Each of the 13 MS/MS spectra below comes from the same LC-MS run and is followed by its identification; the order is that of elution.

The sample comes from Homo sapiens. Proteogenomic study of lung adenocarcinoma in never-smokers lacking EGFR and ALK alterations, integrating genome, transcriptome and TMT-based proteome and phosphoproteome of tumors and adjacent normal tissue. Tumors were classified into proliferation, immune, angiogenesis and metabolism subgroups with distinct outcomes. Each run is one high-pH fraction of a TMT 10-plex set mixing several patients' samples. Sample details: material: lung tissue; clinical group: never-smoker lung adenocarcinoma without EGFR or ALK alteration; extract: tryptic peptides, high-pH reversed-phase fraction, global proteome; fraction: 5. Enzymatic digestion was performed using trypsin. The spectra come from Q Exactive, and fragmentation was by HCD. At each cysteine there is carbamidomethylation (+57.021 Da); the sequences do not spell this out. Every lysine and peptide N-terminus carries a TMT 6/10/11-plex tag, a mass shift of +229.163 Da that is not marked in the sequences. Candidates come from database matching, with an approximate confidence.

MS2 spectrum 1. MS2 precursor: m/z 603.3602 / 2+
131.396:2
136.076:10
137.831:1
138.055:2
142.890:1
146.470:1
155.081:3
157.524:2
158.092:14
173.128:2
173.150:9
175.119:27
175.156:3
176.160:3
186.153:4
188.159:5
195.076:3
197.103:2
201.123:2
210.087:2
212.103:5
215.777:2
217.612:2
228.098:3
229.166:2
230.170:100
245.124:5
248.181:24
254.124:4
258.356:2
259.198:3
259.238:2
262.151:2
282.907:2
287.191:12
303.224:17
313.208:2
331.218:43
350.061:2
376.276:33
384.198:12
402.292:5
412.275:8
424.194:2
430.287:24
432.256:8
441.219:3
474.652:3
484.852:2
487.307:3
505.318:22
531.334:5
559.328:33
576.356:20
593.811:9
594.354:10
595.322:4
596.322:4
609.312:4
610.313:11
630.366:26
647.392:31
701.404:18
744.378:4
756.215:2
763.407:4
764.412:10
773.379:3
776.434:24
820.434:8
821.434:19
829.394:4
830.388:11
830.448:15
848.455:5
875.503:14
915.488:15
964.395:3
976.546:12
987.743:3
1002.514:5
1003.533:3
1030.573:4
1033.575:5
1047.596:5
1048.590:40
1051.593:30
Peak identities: {"y1 +K": 376.276, "y2 +E": 505.318, "y3 +A": 576.356, "y4 +A": 647.392, "y5 +E": 776.434, "y6 +V": 875.503, "b1 +T": 331.218, "b2 +V": 430.287, "b3 +E": 559.328, "b4 +A": 630.366, "b5 +A": 701.404, "b6 +E": 830.448, "y2-H2O": 487.307, "b2-H2O": 412.275, "a1": 303.224, "a2": 402.292, "a3": 531.334, "precursor-H2O++": 594.354, "cleaved tag": 230.170}
ID: TVEAAEK 0.99
Elemental formula: C47[13C]8H94N10[15N]2O17
Monoisotopic mass: 1204.7069 Da
Error: -0.9 ppm

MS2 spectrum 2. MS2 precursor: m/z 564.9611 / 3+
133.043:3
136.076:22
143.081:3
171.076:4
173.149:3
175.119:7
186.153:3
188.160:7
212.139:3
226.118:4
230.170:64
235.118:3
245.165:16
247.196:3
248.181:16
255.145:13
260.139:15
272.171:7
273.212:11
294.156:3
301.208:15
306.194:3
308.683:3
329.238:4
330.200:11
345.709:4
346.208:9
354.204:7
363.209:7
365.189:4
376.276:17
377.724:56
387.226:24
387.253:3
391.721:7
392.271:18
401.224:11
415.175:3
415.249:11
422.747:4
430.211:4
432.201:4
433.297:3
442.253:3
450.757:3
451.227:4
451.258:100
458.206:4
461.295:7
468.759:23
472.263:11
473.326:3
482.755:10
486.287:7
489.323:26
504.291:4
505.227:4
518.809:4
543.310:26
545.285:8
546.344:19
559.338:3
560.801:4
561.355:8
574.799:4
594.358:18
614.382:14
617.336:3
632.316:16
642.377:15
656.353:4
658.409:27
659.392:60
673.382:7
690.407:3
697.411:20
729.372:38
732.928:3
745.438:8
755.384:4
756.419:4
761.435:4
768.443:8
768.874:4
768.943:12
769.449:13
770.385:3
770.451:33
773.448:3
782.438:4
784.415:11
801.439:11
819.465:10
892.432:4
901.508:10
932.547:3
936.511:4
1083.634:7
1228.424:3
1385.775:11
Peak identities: {"y1 +R": 175.119, "y2 +P": 272.171, "y3 +C": 432.201, "y4 +I": 545.285, "y5 +S": 632.316, "y6 +P": 729.372, "y6++": 365.189, "y7 +Y": 892.432, "b3++ +RTE": 308.683, "b4 +G": 673.382, "b5 +Q": 801.439, "b5++": 401.224, "b6++ +Y": 482.755, "b8++ +PS": 574.799, "y2-NH3": 255.145, "y3-NH3": 415.175, "b4-NH3": 656.353, "b5-NH3": 784.415, "a5": 773.448, "Imm-C(cam)": 133.043, "Imm-Y": 136.076, "cleaved tag": 230.170}
ID: RTEGQYPSICPR 0.99
Elemental formula: C69[13C]4H118N21[15N]O22S
Monoisotopic mass: 1691.8616 Da
Error: -0.1 ppm

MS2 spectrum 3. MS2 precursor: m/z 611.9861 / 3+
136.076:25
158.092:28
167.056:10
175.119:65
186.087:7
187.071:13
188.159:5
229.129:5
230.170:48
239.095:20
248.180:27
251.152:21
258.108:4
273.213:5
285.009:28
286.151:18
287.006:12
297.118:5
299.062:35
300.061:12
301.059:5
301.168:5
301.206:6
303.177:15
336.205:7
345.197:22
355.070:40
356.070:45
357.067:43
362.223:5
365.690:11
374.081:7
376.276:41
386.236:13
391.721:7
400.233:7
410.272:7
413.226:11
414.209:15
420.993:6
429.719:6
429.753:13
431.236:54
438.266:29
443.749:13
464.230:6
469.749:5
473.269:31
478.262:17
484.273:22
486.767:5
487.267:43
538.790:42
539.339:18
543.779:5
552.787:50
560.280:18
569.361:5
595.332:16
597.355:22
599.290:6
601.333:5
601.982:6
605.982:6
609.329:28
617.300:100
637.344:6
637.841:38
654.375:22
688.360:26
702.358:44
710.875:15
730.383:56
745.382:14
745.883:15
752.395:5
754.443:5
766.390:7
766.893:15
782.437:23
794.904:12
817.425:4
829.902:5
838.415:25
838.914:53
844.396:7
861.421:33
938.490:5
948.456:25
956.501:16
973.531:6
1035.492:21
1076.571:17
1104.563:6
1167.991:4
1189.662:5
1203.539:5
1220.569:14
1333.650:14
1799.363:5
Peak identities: {"y1 +R": 175.119, "y3 +GA": 303.177, "y4 +Q": 431.236, "y5 +E": 560.280, "y6 +G": 617.300, "y7 +L": 730.383, "y8 +M": 861.421, "y9 +S": 948.456, "y10 +S": 1035.492, "y12 +GQ": 1220.569, "y13 +L": 1333.650, "y14++ +R": 745.382, "b1 +D": 345.197, "b2++ +R": 251.152, "b4++ +LG": 336.205, "b5++ +Q": 400.233, "b6++ +S": 443.749, "b7 +S": 973.531, "b7++": 487.267, "b8 +M": 1104.563, "b8++": 552.787, "b9++ +L": 609.329, "b10++ +G": 637.841, "b11++ +E": 702.358, "b12++ +Q": 766.390, "b13++ +G": 794.904, "y1-NH3": 158.092, "y2-NH3": 229.129, "y3-NH3": 286.151, "y4-H2O": 413.226, "y4-NH3": 414.209, "y6-H2O": 599.290, "y8-NH3": 844.396, "y12-NH3": 1203.539, "b2-NH3": 484.273, "b3-NH3": 597.355, "b4-NH3": 654.375, "b5-NH3": 782.437, "b5-NH3++": 391.721, "b7-NH3": 956.501, "b7-H2O++": 478.262, "b8-H2O++": 543.779, "a8": 1076.571, "precursor-H2O+++": 605.982, "int. GQ": 186.087, "int. GE": 187.071, "int. EQ": 258.108, "cleaved tag": 230.170, "y14++ M+1": 745.883}
ID: DRLGQSSMLGEQGAR 0.99
Elemental formula: C71[13C]4H129N24[15N]O26S
Monoisotopic mass: 1832.9366 Da
Error: -0.1 ppm

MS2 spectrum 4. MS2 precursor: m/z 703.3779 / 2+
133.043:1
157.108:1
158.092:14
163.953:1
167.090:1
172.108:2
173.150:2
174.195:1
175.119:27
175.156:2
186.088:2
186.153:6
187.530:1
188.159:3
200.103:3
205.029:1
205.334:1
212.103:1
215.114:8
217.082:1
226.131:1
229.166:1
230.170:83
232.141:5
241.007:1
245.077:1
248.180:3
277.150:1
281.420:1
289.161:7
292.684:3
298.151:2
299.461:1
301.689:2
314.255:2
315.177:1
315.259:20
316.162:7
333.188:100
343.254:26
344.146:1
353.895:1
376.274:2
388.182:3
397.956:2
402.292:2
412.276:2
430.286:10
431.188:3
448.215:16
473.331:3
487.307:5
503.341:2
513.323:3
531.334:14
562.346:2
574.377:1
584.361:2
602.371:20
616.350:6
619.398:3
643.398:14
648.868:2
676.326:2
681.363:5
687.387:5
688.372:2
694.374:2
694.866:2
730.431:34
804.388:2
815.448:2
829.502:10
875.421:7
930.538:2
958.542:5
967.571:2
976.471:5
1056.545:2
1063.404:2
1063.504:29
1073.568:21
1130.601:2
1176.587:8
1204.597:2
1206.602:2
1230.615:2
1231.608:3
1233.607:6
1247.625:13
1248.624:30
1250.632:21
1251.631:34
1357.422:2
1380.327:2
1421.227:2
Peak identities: {"y1 +R": 175.119, "y2 +G": 232.141, "y3 +T": 333.188, "y4 +D": 448.215, "y6 +VE": 676.326, "y7 +Q": 804.388, "y8 +A": 875.421, "y9 +T": 976.471, "y10 +S": 1063.504, "b1 +I": 343.254, "b2 +S": 430.286, "b3 +T": 531.334, "b4 +A": 602.371, "b5 +Q": 730.431, "b6 +V": 829.502, "b7 +E": 958.542, "b8 +D": 1073.568, "y1-H2O": 157.108, "y1-NH3": 158.092, "y2-NH3": 215.114, "y3-H2O": 315.177, "y3-NH3": 316.162, "y4-NH3": 431.188, "b2-H2O": 412.276, "b3-H2O": 513.323, "b4-H2O": 584.361, "b8-NH3": 1056.545, "a1": 315.259, "a2": 402.292, "a3": 503.341, "a4": 574.377, "precursor-H2O++": 694.374, "precursor-NH3++": 694.866, "int. AQ-CO": 172.108, "int. AQ": 200.103, "int. DT": 217.082, "int. ED": 245.077, "int. VED": 344.146, "int. STAQ": 388.182, "cleaved tag": 230.170}
ID: ISTAQVEDTGR 0.99
Elemental formula: C55[13C]4H101N16[15N]O22
Monoisotopic mass: 1404.7412 Da
Error: +0.1 ppm

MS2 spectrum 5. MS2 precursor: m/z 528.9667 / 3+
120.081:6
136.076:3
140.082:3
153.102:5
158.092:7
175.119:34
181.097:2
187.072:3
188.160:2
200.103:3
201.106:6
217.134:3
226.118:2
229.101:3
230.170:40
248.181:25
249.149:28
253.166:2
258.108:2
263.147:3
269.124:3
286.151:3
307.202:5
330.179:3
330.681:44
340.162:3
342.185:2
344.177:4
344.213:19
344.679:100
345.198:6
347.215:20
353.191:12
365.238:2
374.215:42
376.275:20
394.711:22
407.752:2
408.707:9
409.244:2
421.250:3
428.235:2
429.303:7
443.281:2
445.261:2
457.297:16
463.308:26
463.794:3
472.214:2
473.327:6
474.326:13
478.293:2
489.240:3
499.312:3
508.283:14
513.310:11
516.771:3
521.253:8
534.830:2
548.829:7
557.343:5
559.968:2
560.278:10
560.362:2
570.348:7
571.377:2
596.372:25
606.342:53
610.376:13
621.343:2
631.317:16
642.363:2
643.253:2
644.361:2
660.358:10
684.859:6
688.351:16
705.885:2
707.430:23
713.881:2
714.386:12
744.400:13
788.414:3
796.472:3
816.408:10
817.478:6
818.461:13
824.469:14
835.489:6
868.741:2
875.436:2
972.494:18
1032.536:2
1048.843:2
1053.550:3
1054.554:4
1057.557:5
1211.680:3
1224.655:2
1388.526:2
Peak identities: {"y1 +R": 175.119, "y3 +AQ": 374.215, "y4 +D": 489.240, "y5 +A": 560.278, "y6 +A": 631.317, "y7 +L": 744.400, "y8 +M": 875.436, "y9 +P": 972.494, "y11++ +LR": 621.343, "b1 +N": 344.213, "b2 +L": 457.297, "b3++ +R": 307.202, "b5++ +PM": 421.250, "b7++ +LA": 513.310, "b8++ +A": 548.829, "b9 +D": 1211.680, "b9++": 606.342, "b11++ +AQ": 705.885, "y1-NH3": 158.092, "y2-NH3": 286.151, "y4-NH3": 472.214, "y11-NH3": 1224.655, "b3-NH3": 596.372, "b4-NH3++": 347.215, "b5-NH3": 824.469, "a2": 429.303, "int. AAD": 258.108, "int. PML": 342.185, "cleaved tag": 230.170}
ID: NLRPMLAADAQR 0.99
Elemental formula: C64[13C]4H118N21[15N]O19S
Monoisotopic mass: 1583.8769 Da
Error: +0.9 ppm

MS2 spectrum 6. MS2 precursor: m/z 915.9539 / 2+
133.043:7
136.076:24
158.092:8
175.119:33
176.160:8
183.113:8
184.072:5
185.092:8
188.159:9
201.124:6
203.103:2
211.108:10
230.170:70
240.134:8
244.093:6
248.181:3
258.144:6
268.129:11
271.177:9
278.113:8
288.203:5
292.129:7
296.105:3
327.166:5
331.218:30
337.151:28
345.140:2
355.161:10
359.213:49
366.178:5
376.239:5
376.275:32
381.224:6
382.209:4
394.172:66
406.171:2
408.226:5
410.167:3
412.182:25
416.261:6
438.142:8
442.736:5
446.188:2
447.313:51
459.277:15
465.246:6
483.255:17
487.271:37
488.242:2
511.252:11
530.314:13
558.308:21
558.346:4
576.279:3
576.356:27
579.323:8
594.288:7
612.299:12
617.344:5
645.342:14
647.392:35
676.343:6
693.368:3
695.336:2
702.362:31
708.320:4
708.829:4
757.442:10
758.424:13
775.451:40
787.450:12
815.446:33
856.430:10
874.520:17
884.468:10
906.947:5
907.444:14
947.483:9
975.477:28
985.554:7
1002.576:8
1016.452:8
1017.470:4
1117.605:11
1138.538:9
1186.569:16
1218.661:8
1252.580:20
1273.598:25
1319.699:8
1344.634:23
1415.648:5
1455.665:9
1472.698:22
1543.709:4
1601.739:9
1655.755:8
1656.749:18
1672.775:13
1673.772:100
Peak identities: {"y1 +R": 175.119, "y2 +I": 288.203, "y3 +Q": 416.261, "y4 +Y": 579.323, "y5 +N": 693.368, "y6 +Y": 856.430, "y7 +C": 1016.452, "y9 +GL": 1186.569, "y10 +S": 1273.598, "y11 +A": 1344.634, "y12 +Q": 1472.698, "b1 +E": 359.213, "b2 +Q": 487.271, "b3 +A": 558.308, "b4 +S": 645.342, "b5 +G": 702.362, "b6 +L": 815.446, "b7 +C": 975.477, "b8 +Y": 1138.538, "b9 +N": 1252.580, "b10 +Y": 1415.648, "b11 +Q": 1543.709, "y1-NH3": 158.092, "y2-NH3": 271.177, "y5-NH3": 676.343, "y12-NH3": 1455.665, "a1": 331.218, "a2": 459.277, "a3": 530.314, "a4": 617.344, "a6": 787.450, "a7": 947.483, "precursor-H2O++": 906.947, "precursor-NH3++": 907.444, "int. SGL-H2O": 240.134, "int. SGL": 258.144, "int. NYQ": 406.171, "int. CYN": 438.142, "Imm-C(cam)": 133.043, "Imm-Y": 136.076, "cleaved tag": 230.170}
ID: EQASGLCYNYQIR 0.99
Elemental formula: C76[13C]4H124N21[15N]O25S
Monoisotopic mass: 1829.8933 Da
Error: -0.0 ppm

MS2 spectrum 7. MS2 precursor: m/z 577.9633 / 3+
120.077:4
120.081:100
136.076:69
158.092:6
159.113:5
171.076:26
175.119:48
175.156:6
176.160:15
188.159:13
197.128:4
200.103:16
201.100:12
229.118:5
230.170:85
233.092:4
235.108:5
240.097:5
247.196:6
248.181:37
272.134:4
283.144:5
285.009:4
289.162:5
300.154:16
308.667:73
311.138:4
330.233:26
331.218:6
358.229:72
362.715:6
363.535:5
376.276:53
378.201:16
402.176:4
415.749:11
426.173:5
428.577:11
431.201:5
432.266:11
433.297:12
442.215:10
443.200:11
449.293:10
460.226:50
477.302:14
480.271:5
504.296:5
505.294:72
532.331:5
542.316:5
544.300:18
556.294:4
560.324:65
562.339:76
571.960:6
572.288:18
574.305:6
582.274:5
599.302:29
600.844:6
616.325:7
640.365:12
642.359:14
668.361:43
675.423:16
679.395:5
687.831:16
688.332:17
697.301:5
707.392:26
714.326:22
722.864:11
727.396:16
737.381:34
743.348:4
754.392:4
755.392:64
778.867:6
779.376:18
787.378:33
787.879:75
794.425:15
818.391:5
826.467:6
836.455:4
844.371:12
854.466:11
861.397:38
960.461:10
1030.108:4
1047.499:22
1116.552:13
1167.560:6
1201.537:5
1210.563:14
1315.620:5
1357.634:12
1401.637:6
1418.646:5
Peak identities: {"y1 +R": 175.119, "y2 +N": 289.162, "y4 +GN": 460.226, "y5 +R": 616.325, "y5++": 308.667, "y11++": 687.831, "b1 +Q": 358.229, "b2 +F": 505.294, "b3 +Y": 668.361, "b4 +S": 755.392, "b5 +V": 854.466, "b7 +FD": 1116.552, "y1-NH3": 158.092, "y2-NH3": 272.134, "y4-H2O": 442.215, "y4-NH3": 443.200, "y5-NH3": 599.302, "y5-NH3++": 300.154, "y6-NH3": 714.326, "y7-NH3": 861.397, "y7-NH3++": 431.201, "y8-NH3": 960.461, "y9-NH3": 1047.499, "y10-NH3": 1210.563, "y11-NH3": 1357.634, "b4-H2O": 737.381, "b5-H2O": 836.455, "a1": 330.233, "a2": 477.302, "a3": 640.365, "a4": 727.396, "a5": 826.467, "precursor-H2O+++": 571.960, "precursor-NH3+++": 572.288, "int. FY-CO": 283.144, "int. FY": 311.138, "Imm-F": 120.081, "Imm-Y": 136.076, "cleaved tag": 230.170, "y11++ M+1": 688.332}
ID: QFYSVFDRGNNR 0.99
Elemental formula: C74[13C]4H115N22[15N]O22
Monoisotopic mass: 1730.8692 Da
Error: -0.6 ppm
Probably mixed in: TTQFSCTLGEK (3+, m/z 577.31): y1 376.276, b2 432.266, b3 560.324, y3 562.339, y4 675.423, b4 707.392, b5 794.425

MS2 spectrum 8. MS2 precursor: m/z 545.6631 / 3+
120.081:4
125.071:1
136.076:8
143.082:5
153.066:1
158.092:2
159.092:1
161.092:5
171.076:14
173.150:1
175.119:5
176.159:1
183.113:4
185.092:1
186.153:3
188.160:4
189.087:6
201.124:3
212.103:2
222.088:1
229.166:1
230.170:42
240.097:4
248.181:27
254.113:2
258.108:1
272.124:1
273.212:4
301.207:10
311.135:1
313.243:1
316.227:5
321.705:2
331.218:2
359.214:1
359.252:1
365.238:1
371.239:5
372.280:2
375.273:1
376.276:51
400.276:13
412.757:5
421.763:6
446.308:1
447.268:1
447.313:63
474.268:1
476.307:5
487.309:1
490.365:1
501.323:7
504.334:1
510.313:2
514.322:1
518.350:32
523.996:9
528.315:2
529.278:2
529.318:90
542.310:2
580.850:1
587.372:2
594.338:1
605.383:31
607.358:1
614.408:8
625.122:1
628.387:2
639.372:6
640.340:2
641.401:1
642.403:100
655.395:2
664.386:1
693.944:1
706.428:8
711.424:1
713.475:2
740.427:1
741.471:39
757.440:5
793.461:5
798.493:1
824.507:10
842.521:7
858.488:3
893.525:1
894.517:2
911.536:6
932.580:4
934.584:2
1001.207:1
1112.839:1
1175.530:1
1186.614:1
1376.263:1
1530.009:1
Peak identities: {"y1 +K": 376.276, "y2 +A": 447.313, "y3 +A": 518.350, "y4 +S": 605.383, "y5 +T": 706.428, "y6 +S": 793.461, "y7 +T": 894.517, "b1 +A": 301.207, "b2 +V": 400.276, "b3 +E": 529.318, "b4 +I": 642.403, "b5 +V": 741.471, "b6 +T": 842.521, "y1-NH3": 359.252, "y4-H2O": 587.372, "b6-H2O": 824.507, "b7-H2O": 911.536, "a1": 273.212, "a2": 372.280, "a3": 501.323, "a4": 614.408, "a5": 713.475, "int. AA": 143.082, "int. TS-CO": 161.092, "int. TS-H2O": 171.076, "int. VT-H2O": 183.113, "int. TS": 189.087, "int. VT": 201.124, "cleaved tag": 230.170}
ID: AVEIVTSTSAAK 0.99
Elemental formula: C66[13C]8H129N15[15N]2O23
Monoisotopic mass: 1633.9656 Da
Error: +1.1 ppm

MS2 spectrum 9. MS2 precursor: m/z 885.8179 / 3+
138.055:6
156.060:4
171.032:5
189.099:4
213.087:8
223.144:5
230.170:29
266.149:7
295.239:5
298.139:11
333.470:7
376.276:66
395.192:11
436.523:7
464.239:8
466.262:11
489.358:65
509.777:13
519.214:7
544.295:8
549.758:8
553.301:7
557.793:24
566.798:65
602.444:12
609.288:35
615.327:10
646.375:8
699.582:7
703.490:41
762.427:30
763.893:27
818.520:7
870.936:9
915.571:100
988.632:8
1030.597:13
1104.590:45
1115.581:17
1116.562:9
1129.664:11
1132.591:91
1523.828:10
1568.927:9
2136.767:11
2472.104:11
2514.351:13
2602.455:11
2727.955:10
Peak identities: {"y1 +K": 376.276, "y2 +L": 489.358, "y3 +I": 602.444, "y4 +T": 703.490, "y5 +D": 818.520, "y6 +P": 915.571, "y7 +D": 1030.597, "y8 +V": 1129.664, "y12++": 762.427, "b7++": 466.262, "b8++ +S": 509.777, "b9 +N": 1132.591, "b9++": 566.798, "b10++ +P": 615.327, "b13++ +PAE": 763.893, "b15++ +VD": 870.936, "b9-H2O++": 557.793, "a9": 1104.590, "int. DP": 213.087, "int. PPA": 266.149, "int. PAE": 298.139, "int. PPAE": 395.192, "int. PPAEVD": 609.288, "cleaved tag": 230.170}
ID: RVNSASSSNPPAEVDPDTILK 0.99
Elemental formula: C108[13C]8H193N29[15N]2O39
Monoisotopic mass: 2654.4281 Da
Error: +1.4 ppm

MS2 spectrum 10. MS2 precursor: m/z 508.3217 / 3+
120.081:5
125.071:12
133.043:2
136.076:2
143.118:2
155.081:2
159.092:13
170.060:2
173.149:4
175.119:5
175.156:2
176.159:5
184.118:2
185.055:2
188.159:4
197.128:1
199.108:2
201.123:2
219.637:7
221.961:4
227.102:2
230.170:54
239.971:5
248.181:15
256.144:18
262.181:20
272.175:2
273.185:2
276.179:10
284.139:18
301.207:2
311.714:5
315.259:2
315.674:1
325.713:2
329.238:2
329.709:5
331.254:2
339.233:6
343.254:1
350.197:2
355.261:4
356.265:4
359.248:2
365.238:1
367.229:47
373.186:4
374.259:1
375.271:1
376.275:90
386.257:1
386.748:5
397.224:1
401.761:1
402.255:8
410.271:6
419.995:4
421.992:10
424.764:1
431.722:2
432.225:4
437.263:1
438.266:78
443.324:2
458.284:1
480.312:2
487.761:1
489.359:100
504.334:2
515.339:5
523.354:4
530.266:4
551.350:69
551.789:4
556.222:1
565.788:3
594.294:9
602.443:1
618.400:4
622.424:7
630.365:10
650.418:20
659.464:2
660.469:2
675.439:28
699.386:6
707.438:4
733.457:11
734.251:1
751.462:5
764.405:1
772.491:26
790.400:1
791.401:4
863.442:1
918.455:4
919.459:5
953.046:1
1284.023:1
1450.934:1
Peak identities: {"y1 +K": 376.275, "y2 +L": 489.359, "y3 +W": 675.439, "y4 +P": 772.491, "y4++": 386.748, "b1 +H": 367.229, "b1++": 184.118, "b2 +A": 438.266, "b2++": 219.637, "b3 +L": 551.350, "b3++": 276.179, "b4 +V": 650.418, "b4++": 325.713, "b5 +T": 751.462, "b6++ +P": 424.764, "y1-NH3": 359.248, "y3-NH3++": 329.709, "b5-H2O": 733.457, "a1": 339.233, "a2": 410.271, "a3": 523.354, "a4": 622.424, "int. TP": 199.108, "int. VT": 201.123, "int. PW-CO": 256.144, "int. PW": 284.139, "int. PWL": 397.224, "Imm-W": 159.092, "cleaved tag": 230.170}
ID: HALVTPWLK 0.99
Elemental formula: C68[13C]8H121N15[15N]2O15
Monoisotopic mass: 1521.9437 Da
Error: -0.3 ppm

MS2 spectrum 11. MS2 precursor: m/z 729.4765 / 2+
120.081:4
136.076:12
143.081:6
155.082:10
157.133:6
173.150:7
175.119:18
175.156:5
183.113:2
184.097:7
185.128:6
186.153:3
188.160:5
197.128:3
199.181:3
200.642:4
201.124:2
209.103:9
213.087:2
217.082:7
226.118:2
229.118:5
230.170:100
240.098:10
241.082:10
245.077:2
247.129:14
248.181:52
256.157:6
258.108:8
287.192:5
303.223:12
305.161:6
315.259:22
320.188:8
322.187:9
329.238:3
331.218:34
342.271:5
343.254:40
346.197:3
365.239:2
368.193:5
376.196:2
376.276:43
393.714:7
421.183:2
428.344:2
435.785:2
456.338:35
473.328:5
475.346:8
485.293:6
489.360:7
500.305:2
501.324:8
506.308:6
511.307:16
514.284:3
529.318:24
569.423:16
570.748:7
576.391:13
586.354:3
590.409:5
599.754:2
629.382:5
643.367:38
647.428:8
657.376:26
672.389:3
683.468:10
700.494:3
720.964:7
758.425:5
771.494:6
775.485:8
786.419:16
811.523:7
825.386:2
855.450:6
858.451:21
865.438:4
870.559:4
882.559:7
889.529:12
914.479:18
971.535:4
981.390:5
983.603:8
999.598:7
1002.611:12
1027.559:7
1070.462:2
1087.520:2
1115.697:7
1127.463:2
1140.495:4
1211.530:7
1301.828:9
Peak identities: {"y1 +K": 376.276, "y2 +V": 475.346, "y3 +T": 576.391, "y4 +A": 647.428, "y5 +Q": 775.485, "y6 +N": 889.529, "y7 +L": 1002.611, "y8 +L": 1115.697, "b1 +I": 343.254, "b2 +L": 456.338, "b3 +L": 569.423, "b4 +N": 683.468, "b5 +Q": 811.523, "b6 +A": 882.559, "b7 +T": 983.603, "a1": 315.259, "a2": 428.344, "precursor-NH3++": 720.964, "cleaved tag": 230.170}
ID: ILLNQATVK 0.99
Elemental formula: C61[13C]8H122N14[15N]2O17
Monoisotopic mass: 1456.9383 Da
Error: +0.1 ppm

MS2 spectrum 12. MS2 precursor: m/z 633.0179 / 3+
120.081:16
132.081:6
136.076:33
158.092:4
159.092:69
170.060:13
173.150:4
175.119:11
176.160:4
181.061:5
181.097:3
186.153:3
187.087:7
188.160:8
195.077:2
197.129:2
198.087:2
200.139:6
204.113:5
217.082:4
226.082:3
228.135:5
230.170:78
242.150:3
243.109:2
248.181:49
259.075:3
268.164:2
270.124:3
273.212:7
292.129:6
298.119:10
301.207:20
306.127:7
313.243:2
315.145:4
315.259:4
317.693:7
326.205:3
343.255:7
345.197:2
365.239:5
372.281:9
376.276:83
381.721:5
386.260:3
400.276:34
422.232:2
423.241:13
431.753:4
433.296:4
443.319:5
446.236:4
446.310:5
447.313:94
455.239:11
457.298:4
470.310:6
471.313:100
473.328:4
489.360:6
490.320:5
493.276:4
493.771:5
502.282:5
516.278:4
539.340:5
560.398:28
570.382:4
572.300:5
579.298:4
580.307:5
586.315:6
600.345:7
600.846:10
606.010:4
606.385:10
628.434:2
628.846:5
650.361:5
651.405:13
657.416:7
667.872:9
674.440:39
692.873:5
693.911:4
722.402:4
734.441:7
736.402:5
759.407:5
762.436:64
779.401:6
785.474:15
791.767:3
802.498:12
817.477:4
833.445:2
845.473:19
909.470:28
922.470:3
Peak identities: {"y1 +K": 376.276, "y2 +A": 447.313, "y3 +L": 560.398, "y4 +N": 674.440, "y5 +Q": 802.498, "b1 +A": 301.207, "b2 +V": 400.276, "b3 +A": 471.313, "b5 +YQ": 762.436, "b6 +M[Oxidation]": 909.470, "y4-NH3": 657.416, "y5-NH3": 785.474, "b6-CH4SO": 845.473, "a1": 273.212, "a2": 372.281, "a3": 443.319, "a5": 734.441, "int. NL-CO": 200.139, "int. NL": 228.135, "int. QN": 243.109, "int. YQ": 292.129, "int. WQ": 315.145, "Imm-Y": 136.076, "Imm-W": 159.092, "cleaved tag": 230.170}
ID: AVAYQM[Oxidation]WQNLAK 0.99
Elemental formula: C81[13C]8H139N19[15N]2O22S
Monoisotopic mass: 1896.0333 Da
Error: -0.8 ppm

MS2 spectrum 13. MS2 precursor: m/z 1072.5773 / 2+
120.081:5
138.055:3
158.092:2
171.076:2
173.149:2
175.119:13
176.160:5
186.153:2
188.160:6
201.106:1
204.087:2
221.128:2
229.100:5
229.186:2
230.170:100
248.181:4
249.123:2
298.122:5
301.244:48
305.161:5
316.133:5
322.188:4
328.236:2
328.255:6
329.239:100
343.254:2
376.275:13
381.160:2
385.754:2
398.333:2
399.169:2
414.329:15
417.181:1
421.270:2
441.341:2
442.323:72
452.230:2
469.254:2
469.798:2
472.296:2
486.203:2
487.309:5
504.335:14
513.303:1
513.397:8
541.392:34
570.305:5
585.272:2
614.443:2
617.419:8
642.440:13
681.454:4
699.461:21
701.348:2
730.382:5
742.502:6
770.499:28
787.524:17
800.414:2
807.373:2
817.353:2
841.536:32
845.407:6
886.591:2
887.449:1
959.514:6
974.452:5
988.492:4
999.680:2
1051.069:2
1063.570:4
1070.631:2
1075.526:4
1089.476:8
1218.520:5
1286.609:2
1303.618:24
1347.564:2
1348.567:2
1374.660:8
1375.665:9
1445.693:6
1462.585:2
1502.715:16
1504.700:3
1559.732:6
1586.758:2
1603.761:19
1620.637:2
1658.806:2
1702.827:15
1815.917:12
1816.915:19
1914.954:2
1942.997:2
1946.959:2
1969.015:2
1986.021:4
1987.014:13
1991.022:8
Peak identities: {"y1 +R": 175.119, "y2 +F": 322.188, "y3 +F": 469.254, "y4 +T": 570.305, "y5 +M": 701.348, "y6 +V": 800.414, "y7 +S": 887.449, "y8 +T": 988.492, "y9 +S": 1075.526, "y11 +PM": 1303.618, "y12 +A": 1374.660, "y13 +A": 1445.693, "y14 +G": 1502.715, "y15 +T": 1603.761, "y16 +V": 1702.827, "y17 +I": 1815.917, "b1 +V": 329.239, "b2 +I": 442.323, "b3 +V": 541.392, "b4 +T": 642.440, "b5 +G": 699.461, "b6 +A": 770.499, "b7 +A": 841.536, "y1-NH3": 158.092, "y2-NH3": 305.161, "y3-NH3": 452.230, "b5-H2O": 681.454, "a1": 301.244, "a2": 414.329, "a3": 513.397, "a4": 614.443, "a6": 742.502, "precursor-H2O++": 1063.570, "int. PM-CO": 201.106, "int. TF-CO": 221.128, "int. PM": 229.100, "int. TF": 249.123, "int. PMS-H2O": 298.122, "int. PMS": 316.133, "int. PMST": 417.181, "Imm-F": 120.081, "cleaved tag": 230.170, "y12 M+1": 1375.665, "y17 M+1": 1816.915}
ID: VIVTGAAPMSTSVMTFFR 0.99
Elemental formula: C94[13C]4H159N22[15N]O26S2
Monoisotopic mass: 2143.1373 Da
Error: +1.3 ppm